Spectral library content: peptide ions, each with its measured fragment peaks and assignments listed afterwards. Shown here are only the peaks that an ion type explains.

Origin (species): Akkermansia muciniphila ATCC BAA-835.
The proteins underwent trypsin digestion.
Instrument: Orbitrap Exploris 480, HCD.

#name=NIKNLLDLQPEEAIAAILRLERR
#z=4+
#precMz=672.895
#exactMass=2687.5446
peak	m/z	RA %	Ion
1	818.978	100	y14²⁺
2	811.467	33	b7
3	546.321	29	y14³⁺
4	810.471	17	y14-NH3²⁺
5	705.930	13	y12²⁺
6	175.119	13	y1
7	200.139	12	a2
8	101.071	11	imm Q
9	770.452	11	y13²⁺
10	924.552	9	b8
11	874.495	8	y15-NH3²⁺
12	641.410	8	y11²⁺
13	809.974	8	y14-H2O²⁺
14	549.352	6	y9²⁺
15	406.237	6	b7²⁺
16	605.890	6	y10²⁺
17	696.442	5	b6
18	228.134	5	b2
19	1052.608	5	b9
20	227.102	4	PE internal
21	883.009	4	y15²⁺
22	201.123	4	LD-CO internal
23	229.117	4	LD internal
24	794.448	3	b7-NH3
25	761.942	3	y13-NH3²⁺
26	242.151	3	LQ internal
27	199.108	3	PE-CO internal
28	761.448	3	y13-H2O²⁺
Estimated probability: 99%